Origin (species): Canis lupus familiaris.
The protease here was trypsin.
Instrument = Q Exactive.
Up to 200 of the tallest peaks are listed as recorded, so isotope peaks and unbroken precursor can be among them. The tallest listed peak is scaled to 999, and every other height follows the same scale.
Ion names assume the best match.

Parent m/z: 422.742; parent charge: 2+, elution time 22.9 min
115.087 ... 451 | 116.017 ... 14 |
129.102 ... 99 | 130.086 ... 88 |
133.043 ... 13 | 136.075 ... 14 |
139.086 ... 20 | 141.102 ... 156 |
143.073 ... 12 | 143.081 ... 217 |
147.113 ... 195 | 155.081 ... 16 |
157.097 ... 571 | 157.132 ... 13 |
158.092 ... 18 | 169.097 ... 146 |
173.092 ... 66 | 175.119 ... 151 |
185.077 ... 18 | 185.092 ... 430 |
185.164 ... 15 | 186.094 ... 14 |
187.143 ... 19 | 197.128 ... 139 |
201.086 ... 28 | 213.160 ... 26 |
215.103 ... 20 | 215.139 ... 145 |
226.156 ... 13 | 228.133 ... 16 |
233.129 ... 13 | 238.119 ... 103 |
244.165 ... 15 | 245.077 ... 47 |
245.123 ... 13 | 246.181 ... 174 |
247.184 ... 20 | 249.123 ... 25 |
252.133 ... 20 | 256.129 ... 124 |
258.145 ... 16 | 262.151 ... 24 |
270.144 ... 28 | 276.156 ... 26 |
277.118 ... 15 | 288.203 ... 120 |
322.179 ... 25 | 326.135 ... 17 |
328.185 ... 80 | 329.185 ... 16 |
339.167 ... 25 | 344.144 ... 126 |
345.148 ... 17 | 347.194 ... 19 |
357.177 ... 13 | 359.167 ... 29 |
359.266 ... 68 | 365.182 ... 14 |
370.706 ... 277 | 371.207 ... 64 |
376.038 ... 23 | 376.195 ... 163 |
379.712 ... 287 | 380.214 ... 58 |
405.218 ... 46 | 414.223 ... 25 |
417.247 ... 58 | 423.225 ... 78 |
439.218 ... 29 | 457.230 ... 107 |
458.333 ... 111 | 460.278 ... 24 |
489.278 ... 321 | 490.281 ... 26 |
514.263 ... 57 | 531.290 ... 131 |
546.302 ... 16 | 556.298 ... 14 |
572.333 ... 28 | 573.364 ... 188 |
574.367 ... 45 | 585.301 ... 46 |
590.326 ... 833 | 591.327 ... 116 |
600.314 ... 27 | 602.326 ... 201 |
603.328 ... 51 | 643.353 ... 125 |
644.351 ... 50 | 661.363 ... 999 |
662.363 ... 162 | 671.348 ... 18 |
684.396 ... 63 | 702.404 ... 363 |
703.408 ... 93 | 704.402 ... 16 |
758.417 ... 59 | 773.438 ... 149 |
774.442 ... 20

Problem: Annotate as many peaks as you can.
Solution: 115.087 -> a2; 129.102 -> y1-H2O; 130.086 -> y1-NH3; 143.081 -> b2; 147.113 -> y1; 246.181 -> y2; 247.184 -> y2 isotope; 326.135 -> internal-EDV-H2O; 328.185 -> internal-DVL; 344.144 -> internal-EDV; 345.148 -> internal-EDV isotope; 359.266 -> y3; 457.230 -> internal-EDVL; 458.333 -> y4; 573.364 -> y5; 574.367 -> y5 isotope; 684.396 -> y6-H2O; 702.404 -> y6; 703.408 -> y6 isotope; 773.438 -> y7; 774.442 -> y7 isotope

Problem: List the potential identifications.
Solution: AAEDVLVK
P(correct): 0.99
Also possible: none in contention

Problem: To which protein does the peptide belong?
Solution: Catenin beta interacting protein 1 (LOC479600, A0A8C0MF71), residues 278 to 285; number of other genes with the same peptide: 1.

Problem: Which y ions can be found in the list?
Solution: y1, y2, y3, y4, y5, y6 and y7.